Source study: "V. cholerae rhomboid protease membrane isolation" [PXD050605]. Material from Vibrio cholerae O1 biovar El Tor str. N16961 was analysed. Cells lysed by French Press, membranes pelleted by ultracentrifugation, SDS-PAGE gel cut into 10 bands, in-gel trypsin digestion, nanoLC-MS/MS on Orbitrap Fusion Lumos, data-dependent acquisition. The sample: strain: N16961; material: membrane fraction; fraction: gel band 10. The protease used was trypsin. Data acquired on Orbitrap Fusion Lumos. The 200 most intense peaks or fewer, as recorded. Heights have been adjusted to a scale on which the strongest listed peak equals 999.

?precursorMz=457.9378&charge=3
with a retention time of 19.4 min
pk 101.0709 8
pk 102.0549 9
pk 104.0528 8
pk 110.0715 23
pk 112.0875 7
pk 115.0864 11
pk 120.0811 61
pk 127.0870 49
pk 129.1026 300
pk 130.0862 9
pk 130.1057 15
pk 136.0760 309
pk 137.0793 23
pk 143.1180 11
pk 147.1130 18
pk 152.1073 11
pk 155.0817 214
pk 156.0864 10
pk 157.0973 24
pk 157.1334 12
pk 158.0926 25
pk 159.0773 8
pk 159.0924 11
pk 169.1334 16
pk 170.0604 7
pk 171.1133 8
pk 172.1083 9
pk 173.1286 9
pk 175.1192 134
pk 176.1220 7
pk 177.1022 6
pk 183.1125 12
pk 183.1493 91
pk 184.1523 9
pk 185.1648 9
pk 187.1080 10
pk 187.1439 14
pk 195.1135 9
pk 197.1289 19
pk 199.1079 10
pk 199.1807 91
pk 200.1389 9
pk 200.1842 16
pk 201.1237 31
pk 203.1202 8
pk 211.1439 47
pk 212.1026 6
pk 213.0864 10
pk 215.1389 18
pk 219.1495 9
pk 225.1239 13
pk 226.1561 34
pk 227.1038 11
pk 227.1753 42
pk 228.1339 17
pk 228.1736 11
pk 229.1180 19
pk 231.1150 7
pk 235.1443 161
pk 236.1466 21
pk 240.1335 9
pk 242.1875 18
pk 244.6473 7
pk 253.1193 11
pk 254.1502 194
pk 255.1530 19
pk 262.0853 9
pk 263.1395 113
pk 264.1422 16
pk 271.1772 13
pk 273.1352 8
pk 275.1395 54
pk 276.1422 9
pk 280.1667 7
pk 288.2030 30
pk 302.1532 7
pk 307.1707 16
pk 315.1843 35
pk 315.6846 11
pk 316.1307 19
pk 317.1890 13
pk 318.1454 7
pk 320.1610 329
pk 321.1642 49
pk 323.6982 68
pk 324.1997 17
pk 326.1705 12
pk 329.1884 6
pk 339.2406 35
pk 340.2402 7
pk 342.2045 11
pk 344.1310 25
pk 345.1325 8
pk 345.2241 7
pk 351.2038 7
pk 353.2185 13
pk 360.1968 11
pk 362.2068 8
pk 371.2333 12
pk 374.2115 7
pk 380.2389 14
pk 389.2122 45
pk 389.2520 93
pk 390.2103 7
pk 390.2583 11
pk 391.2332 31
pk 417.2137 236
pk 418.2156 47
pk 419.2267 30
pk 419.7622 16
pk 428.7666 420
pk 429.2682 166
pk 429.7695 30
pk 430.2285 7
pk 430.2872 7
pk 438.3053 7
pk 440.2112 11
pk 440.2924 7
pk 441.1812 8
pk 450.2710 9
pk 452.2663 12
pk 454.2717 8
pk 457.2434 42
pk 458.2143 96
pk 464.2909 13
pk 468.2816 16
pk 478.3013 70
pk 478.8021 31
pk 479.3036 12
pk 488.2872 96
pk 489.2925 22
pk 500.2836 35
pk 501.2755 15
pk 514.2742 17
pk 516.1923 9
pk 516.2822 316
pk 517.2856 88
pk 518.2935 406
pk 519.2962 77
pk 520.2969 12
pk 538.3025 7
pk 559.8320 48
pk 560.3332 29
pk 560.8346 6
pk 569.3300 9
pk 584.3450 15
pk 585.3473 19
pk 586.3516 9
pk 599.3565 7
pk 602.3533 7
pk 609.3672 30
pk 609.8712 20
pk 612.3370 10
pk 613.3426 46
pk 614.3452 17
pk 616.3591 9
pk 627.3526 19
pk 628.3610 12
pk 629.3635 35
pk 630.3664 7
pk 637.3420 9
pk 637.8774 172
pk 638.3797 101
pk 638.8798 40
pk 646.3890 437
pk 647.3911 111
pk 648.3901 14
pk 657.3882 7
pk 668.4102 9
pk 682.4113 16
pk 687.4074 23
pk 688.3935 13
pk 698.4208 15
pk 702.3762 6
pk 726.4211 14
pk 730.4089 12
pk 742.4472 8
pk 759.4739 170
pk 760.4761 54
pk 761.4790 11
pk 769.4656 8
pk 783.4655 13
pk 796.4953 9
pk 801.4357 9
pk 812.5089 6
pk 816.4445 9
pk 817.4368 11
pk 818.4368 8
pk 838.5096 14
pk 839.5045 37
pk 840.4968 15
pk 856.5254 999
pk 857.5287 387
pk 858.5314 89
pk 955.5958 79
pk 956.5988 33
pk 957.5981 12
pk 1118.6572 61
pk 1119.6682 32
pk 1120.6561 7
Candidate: PGVYVPLKETLR [near certain, 99%]
Monoisotopic mass: 1370.7922 Da; Precursor error: -0.4 ppm; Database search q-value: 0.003; Precursor neutral mass: 1370.792 Da; Specificity: one end was not made by the enzyme
Fragment annotation:
imm E: 102.0549
imm R-NH3: 112.0875
a2: 127.0870
GV-CO internal: 129.1026
GV-CO internal 13C: 130.1057
imm Y: 136.0760
imm Y 13C: 137.0793
b2: 155.0817
b2 13C: 156.0864
GV internal: 157.0973
y1-NH3: 158.0926
VP-CO internal: 169.1334
y1: 175.1192
y1 13C: 176.1220
PL-CO internal: 183.1493
PL-CO internal 13C: 184.1523
TL-CO internal: 187.1439
VP internal: 197.1289
PL internal: 211.1439
TL internal: 215.1389
a3: 226.1561
VY-CO internal: 235.1443
VY-CO internal 13C: 236.1466
LK internal: 242.1875
b3: 254.1502
b3 13C: 255.1530
VY internal: 263.1395
VY internal 13C: 264.1422
y2-NH3: 271.1772
y2: 288.2030
y5-NH3²⁺: 315.1843
y5-NH3²⁺ 13C: 315.6846
GVY internal: 320.1610
GVY internal 13C: 321.1642
y5²⁺: 323.6982
y5²⁺ 13C: 324.1997
PLK internal: 339.2406
PLK internal 13C: 340.2402
VYV internal: 362.2068
y6²⁺: 380.2389
y3: 389.2520
y3 13C: 390.2583
b4: 417.2137
b4 13C: 418.2156
GVYV internal: 419.2267
y7-H2O²⁺: 419.7622
y7²⁺: 428.7666
y7²⁺ 13C: 429.2682
y7²⁺ 13C2: 429.7695
VPLK internal: 438.3053
precursor-NH3³⁺: 452.2663
PLKE internal: 468.2816
y8²⁺: 478.3013
y8²⁺ 13C: 478.8021
y8²⁺ 13C2: 479.3036
a5: 488.2872
a5 13C: 489.2925
y4-H2O: 500.2836
b5: 516.2822
b5 13C: 517.2856
y4: 518.2935
y4 13C: 519.2962
y4 13C2: 520.2969
y9²⁺: 559.8320
y9²⁺ 13C: 560.3332
y9²⁺ 13C2: 560.8346
PLKET internal: 569.3300
y10²⁺: 609.3672
y10²⁺ 13C: 609.8712
y5-NH3: 629.3635
y5-NH3 13C: 630.3664
y11²⁺: 637.8774
y11²⁺ 13C: 638.3797
y11²⁺ 13C2: 638.8798
y5: 646.3890
y5 13C: 647.3911
y5 13C2: 648.3901
PLKETL internal: 682.4113
a7: 698.4208
b7: 726.4211
y6-NH3: 742.4472
y6: 759.4739
y6 13C: 760.4761
y6 13C2: 761.4790
y7-H2O: 838.5096
y7-NH3: 839.5045
y7: 856.5254
y7 13C: 857.5287
y7 13C2: 858.5314
y8: 955.5958
y8 13C: 956.5988
y8 13C2: 957.5981
y9: 1118.6572
y9 13C: 1119.6682